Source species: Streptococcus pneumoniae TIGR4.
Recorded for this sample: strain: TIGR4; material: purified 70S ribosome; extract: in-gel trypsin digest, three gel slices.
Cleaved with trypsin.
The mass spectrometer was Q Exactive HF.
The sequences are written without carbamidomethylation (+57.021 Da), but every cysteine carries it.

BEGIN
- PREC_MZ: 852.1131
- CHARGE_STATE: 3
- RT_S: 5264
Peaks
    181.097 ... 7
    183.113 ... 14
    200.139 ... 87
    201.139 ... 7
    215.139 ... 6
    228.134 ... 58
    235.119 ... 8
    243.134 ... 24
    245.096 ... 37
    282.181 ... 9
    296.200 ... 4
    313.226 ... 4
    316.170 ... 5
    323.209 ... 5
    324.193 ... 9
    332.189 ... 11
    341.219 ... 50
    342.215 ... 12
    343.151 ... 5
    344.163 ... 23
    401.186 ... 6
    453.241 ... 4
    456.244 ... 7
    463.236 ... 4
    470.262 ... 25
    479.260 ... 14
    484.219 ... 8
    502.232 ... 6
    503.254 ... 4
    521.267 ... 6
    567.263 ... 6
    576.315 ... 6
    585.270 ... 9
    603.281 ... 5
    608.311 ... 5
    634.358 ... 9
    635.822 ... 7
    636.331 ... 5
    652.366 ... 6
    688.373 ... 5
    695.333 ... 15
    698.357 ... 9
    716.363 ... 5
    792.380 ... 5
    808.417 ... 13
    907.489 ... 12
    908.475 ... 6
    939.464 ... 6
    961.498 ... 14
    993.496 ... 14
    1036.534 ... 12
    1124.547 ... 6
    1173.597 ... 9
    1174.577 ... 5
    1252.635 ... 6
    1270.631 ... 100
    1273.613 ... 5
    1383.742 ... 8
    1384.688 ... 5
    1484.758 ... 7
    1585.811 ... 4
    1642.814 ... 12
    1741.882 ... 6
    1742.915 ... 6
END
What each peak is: 200.14 -> a2; 215.14 -> int TI; 228.13 -> b2; 235.12 -> int PH; 243.13 -> int IE; 245.10 -> int PM(+15.99); 313.23 -> a3; 323.21 -> b3-H2O; 324.19 -> b3-NH3; 332.19 -> y4; 341.22 -> b3; 344.16 -> int VPM(+15.99); 401.19 -> int PM(+15.99)VG; 453.24 -> b4-NH3; 470.26 -> b4; 479.26 -> y5; 502.23 -> int PM(+15.99)VGT; 576.32 -> int PHEVL; 603.28 -> int PM(+15.99)VGTT; 608.31 -> y6; 635.82 -> y12²⁺; 695.33 -> y7; 808.42 -> y8; 907.49 -> y9; 961.50 -> y19-CH4SO²⁺; 993.50 -> y19²⁺; 1036.53 -> y10; 1173.60 -> y11; 1252.64 -> y12-H2O; 1270.63 -> y12; 1383.74 -> y13; 1484.76 -> y14; 1585.81 -> y15; 1642.81 -> y16; 1741.88 -> y17
Call: NLIEVPM(+15.99)VGTTIPHEVLSEFGGAK
Match confidence: firm
Modifications: oxidation on M7; Molecular formula: C114H184N28O36S; Calculated monoisotopic mass: 2553.3149 Da; Mass error: +1.0 ppm; Explained intensity: 77%; Backbone bonds with an ion: 18 of 23; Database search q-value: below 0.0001; Protein: Small ribosomal subunit protein uS5 (rpsE, P66581); Protein's organism: Streptococcus pneumoniae